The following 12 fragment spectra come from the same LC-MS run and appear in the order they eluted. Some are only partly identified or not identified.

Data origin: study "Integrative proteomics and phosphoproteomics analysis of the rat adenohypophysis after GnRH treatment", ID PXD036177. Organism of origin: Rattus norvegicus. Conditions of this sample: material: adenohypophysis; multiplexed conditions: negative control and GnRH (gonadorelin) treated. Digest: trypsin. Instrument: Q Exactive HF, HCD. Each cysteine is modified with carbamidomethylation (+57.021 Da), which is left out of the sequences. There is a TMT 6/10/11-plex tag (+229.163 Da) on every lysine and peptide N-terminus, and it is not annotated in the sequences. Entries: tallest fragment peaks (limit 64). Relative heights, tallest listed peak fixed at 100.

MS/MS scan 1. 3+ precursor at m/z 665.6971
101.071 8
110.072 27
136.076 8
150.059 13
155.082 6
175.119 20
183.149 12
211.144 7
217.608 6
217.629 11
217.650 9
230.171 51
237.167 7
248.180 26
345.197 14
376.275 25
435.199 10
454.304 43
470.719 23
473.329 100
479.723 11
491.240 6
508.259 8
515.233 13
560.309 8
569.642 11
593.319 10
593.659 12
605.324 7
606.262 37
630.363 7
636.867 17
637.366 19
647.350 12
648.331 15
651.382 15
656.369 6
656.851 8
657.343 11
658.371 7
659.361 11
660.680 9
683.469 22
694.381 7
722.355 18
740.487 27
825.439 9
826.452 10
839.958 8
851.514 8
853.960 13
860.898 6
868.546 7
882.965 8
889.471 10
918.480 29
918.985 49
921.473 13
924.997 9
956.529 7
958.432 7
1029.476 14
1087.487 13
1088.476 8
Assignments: immonium Y = 136.08 | intact tag = 230.17 | b1 = 345.20 | y1 = 376.28 | y4(2+) = 454.30 | b2 = 508.26 | y7(2+) = 636.87 | y7(2+) isotope = 637.37 | precursor-18(3+) = 659.36 | y8(2+) = 694.38 | b4 = 722.36 | y10(2+) = 825.44 | b7 = 1087.49
Putative peptide: DYVDYSDSSKK via the M+1 peak
Certainty: secure

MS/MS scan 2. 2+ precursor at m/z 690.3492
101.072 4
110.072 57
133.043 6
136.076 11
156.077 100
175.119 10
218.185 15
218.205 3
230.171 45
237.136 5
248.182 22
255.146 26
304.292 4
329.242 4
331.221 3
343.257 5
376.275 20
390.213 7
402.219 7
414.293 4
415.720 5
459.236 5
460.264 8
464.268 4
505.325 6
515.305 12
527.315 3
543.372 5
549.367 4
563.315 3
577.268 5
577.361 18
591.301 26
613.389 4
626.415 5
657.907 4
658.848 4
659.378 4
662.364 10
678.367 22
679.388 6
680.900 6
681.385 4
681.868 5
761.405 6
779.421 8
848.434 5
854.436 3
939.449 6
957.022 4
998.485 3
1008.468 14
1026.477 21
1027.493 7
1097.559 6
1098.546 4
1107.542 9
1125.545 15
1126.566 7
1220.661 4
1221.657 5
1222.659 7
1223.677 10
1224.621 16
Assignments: immonium H = 110.07 | immonium C(cam) = 133.04 | immonium Y = 136.08 | y1 = 156.08 | intact tag = 230.17 | y2-18 = 237.14 | y2 = 255.15 | b2 = 402.22 | b3 = 515.31 | b4 = 678.37 | b5-18 = 761.41 | b5 = 779.42 | b6 = 939.45 | a7 = 998.49 | b7-18 = 1008.47 | b7 = 1026.48 | a8 = 1097.56 | b8-18 = 1107.54 | b8 = 1125.55 | b9 = 1224.62
Putative peptide: GDIYTCSVVH
Certainty: secure

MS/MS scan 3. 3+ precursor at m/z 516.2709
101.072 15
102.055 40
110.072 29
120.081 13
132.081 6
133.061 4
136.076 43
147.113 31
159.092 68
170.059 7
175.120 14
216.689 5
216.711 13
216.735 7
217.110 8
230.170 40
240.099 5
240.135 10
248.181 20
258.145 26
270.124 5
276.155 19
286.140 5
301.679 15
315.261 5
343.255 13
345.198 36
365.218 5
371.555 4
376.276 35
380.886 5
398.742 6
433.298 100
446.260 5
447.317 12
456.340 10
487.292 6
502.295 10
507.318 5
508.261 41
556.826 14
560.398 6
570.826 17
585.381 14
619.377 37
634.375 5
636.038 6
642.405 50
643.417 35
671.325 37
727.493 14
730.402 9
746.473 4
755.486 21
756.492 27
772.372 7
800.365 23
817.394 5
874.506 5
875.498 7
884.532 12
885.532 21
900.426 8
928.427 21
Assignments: immonium Q = 101.07 | immonium E = 102.06 | immonium Y = 136.08 | immonium W = 159.09 | intact tag = 230.17 | y3-17(2+) = 301.68 | b1 = 345.20 | y1 = 376.28 | y2 = 433.30 | b2 = 508.26 | y3 = 619.38 | b3 = 671.33 | a4 = 772.37 | b4 = 800.37 | a5 = 900.43 | b5 = 928.43
Putative peptide: N[+0.9840]YYEQWGK
Certainty: secure

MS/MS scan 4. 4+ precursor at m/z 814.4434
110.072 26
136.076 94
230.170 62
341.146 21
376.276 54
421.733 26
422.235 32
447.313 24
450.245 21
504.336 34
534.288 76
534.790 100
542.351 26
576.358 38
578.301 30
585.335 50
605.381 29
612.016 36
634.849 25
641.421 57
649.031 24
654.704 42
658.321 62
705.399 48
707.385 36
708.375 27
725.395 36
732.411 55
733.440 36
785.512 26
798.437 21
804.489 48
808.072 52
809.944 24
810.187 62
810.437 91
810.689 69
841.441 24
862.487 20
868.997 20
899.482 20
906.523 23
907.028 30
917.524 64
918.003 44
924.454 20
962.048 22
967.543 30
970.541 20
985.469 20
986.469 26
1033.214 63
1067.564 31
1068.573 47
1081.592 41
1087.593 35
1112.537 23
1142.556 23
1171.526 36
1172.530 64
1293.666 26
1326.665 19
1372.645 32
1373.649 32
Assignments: nothing assigned
Putative peptide: no peptide assigned

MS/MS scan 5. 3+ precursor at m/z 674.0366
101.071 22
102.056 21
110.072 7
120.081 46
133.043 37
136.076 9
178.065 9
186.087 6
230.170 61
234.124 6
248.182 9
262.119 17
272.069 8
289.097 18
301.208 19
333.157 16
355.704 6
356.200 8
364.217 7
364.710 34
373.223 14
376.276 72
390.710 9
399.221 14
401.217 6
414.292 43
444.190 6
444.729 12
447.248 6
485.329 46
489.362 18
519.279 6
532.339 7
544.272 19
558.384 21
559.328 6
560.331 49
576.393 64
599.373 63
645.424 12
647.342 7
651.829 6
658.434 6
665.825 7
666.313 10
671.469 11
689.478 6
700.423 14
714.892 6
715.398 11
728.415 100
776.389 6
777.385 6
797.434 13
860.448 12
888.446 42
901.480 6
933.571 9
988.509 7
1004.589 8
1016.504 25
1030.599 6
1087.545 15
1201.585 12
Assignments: immonium Q = 101.07 | immonium E = 102.06 | immonium F = 120.08 | immonium C(cam) = 133.04 | int. AN = 186.09 | intact tag = 230.17 | int. CQ = 289.10 | b1 = 301.21 | y1 = 376.28 | b2 = 414.29 | int. QAN[-17.0265]F = 444.19 | b3 = 485.33 | y2 = 489.36 | y3-18 = 558.38 | y3 = 576.39 | b4 = 599.37 | y4-18 = 671.47 | y4 = 689.48 | a5 = 700.42 | b5 = 728.42 | y13(2+) = 860.45 | b6 = 888.45 | y6 = 933.57 | a7 = 988.51 | b7 = 1016.50 | b8 = 1087.55
Putative peptide: AIANECQAN[-17.0265]FISIK
Certainty: uncertain

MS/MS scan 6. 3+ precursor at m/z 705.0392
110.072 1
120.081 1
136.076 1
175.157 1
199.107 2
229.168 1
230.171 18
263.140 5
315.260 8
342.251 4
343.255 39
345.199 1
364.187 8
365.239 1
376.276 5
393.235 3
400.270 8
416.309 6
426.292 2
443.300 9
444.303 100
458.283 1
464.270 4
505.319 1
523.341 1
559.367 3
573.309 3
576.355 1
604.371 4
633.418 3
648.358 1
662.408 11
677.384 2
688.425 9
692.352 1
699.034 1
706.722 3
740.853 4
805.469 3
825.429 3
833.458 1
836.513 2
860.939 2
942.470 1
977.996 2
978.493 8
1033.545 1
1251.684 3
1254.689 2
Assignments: immonium F = 120.08 | immonium Y = 136.08 | intact tag = 230.17 | a1 = 365.24 | y1 = 376.28 | b1 = 393.24 | b2 = 464.27 | y4 = 633.42 | b4 = 648.36 | precursor-18(3+) = 699.03 | y14(2+) = 825.43 | y15(2+) = 860.94
Putative peptide: YAPSGFYIASGDISGK, carrying a sodium ion in place of a proton (+21.982 Da) at an undetermined site
Certainty: uncertain

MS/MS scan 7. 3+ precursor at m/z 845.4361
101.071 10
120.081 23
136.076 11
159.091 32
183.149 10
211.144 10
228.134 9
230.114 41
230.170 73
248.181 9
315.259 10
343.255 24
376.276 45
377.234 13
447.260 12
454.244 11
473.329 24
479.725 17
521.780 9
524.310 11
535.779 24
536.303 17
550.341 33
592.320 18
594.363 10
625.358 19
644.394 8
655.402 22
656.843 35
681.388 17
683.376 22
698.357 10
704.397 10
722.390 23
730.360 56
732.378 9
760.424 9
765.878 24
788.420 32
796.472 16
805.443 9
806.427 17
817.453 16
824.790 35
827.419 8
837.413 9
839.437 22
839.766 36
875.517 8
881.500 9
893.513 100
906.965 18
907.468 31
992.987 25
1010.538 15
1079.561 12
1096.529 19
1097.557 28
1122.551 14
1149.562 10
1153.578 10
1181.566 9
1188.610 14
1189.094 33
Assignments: nothing assigned
Putative peptide: no peptide assigned

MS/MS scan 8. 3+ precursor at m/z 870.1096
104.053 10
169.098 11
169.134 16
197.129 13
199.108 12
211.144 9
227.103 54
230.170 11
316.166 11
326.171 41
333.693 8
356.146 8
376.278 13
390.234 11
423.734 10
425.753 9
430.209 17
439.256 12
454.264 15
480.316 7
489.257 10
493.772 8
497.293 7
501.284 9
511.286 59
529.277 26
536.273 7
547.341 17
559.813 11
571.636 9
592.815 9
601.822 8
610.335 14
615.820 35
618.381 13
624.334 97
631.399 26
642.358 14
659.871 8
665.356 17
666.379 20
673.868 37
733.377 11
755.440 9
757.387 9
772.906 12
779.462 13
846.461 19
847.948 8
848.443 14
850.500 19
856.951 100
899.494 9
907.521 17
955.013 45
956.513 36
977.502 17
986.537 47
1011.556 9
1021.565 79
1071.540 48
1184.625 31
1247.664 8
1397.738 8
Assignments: immonium M = 104.05 | intact tag = 230.17 | y1 = 376.28 | y7(2+) = 493.77 | y4 = 631.40 | b5 = 733.38 | b6 = 846.46 | b7 = 977.50 | y7 = 986.54
Putative peptide: N[+0.9840]GMTVLMMGSADALPEEPSAK
Certainty: favoured

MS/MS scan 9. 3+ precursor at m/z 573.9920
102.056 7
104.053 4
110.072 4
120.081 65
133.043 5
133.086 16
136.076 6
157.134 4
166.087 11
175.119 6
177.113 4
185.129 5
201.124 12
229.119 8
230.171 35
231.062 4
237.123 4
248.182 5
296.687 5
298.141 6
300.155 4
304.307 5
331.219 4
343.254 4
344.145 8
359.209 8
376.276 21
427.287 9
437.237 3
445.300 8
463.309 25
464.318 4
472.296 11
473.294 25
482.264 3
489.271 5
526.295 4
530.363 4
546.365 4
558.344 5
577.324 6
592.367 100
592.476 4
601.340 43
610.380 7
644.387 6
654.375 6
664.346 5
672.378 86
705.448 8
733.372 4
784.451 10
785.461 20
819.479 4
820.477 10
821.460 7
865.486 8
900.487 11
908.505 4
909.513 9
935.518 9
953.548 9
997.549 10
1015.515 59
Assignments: nothing assigned
Putative peptide: no reliable match

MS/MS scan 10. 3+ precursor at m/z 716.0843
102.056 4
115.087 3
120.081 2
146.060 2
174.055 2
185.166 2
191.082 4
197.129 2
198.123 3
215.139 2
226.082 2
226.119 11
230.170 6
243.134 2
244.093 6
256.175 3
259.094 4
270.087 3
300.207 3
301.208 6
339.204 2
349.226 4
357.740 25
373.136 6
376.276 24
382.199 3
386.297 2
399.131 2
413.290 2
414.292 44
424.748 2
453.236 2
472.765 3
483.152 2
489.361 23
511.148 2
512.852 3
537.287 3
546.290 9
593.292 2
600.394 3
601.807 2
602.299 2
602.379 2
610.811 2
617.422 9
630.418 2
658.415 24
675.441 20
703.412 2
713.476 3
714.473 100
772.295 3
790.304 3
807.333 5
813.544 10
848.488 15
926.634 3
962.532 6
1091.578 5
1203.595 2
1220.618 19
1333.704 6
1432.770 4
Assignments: immonium E = 102.06 | immonium F = 120.08 | int. VP = 197.13 | int. PQ-28 = 198.12 | int. EI-28 = 215.14 | int. NE-18 = 226.08 | int. PQ = 226.12 | intact tag = 230.17 | int. EI = 243.13 | int. NE = 244.09 | int. EE = 259.09 | b1 = 301.21 | int. PQI = 339.20 | y4-17(2+) = 349.23 | y4(2+) = 357.74 | int. NEE = 373.14 | y1 = 376.28 | a2 = 386.30 | b2 = 414.29 | y2 = 489.36 | y3-17 = 600.39 | y3 = 617.42 | a4 = 630.42 | b4 = 658.42 | y4 = 714.47 | int. PFW[+3.9949]NEE = 807.33 | y5 = 813.54 | b5 = 848.49 | y6 = 926.63 | b6 = 962.53 | b7 = 1091.58 | b8-17 = 1203.60 | b8 = 1220.62 | b9 = 1333.70 | b10 = 1432.77
Putative peptide: ALPFW[+3.9949]NEEIVPQIK
Certainty: probable

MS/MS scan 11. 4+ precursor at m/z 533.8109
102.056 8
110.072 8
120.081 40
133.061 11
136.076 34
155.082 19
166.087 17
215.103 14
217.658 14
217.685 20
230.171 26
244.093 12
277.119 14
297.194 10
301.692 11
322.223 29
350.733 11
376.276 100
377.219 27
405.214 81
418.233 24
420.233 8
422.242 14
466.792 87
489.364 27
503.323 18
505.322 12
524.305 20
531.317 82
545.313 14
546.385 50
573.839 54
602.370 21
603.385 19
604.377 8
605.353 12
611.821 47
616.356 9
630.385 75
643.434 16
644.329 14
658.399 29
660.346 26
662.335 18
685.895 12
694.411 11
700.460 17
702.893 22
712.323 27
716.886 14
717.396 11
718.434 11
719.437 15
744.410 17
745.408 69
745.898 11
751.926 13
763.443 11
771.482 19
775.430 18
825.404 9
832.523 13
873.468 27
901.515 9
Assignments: int. GP = 155.08 | int. VD = 215.10 | intact tag = 230.17 | int. DQ = 244.09 | y4(2+) = 322.22 | y5(2+) = 350.73 | y1 = 376.28 | b2 = 418.23 | int. PLGPG = 422.24 | y2 = 489.36 | a3 = 503.32 | y8(2+) = 524.31 | b3 = 531.32 | y3 = 546.39 | y9(2+) = 573.84 | b4 = 630.39 | y4 = 643.43 | y11-17(2+) = 685.90 | y11(2+) = 694.41 | y5 = 700.46 | b5 = 745.41 | y12(2+) = 751.93 | b6 = 873.47
Putative peptide: MGLVDQLVDPLGPGIK, carrying a sodium ion in place of a proton (+21.982 Da) at an undetermined site
Certainty: probable

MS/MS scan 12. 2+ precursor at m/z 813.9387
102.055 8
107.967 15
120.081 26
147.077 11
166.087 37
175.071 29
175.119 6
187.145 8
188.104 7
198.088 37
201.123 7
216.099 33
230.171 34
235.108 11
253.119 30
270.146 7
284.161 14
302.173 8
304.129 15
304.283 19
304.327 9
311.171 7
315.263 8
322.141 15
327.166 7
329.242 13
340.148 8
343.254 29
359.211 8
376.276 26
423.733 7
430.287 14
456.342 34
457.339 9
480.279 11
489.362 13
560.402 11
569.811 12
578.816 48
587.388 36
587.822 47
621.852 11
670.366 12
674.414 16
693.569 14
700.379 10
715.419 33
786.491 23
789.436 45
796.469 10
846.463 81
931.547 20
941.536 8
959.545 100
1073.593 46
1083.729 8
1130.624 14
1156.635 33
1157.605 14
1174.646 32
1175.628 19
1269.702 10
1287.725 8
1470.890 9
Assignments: immonium F = 120.08 | int. SS-28 = 147.08 | y1 = 166.09 | int. SS = 175.07 | int. NT-28 = 188.10 | int. NT-18 = 198.09 | int. LS = 201.12 | int. NT = 216.10 | intact tag = 230.17 | y2-18 = 235.11 | y2 = 253.12 | int. TLS-18 = 284.16 | int. TLS = 302.17 | a1 = 315.26 | y3-18 = 322.14 | y3 = 340.15 | b1 = 343.25 | b2 = 456.34 | b3 = 587.39 | b4 = 674.41 | b5 = 789.44 | b6 = 846.46 | a7 = 931.55 | b7-18 = 941.54 | b7 = 959.55 | b8 = 1073.59 | b9-18 = 1156.64 | b9-17 = 1157.61 | b9 = 1174.65 | b10-18 = 1269.70 | b10 = 1287.73
Putative peptide: LLMSDGLNTLSSF
Certainty: secure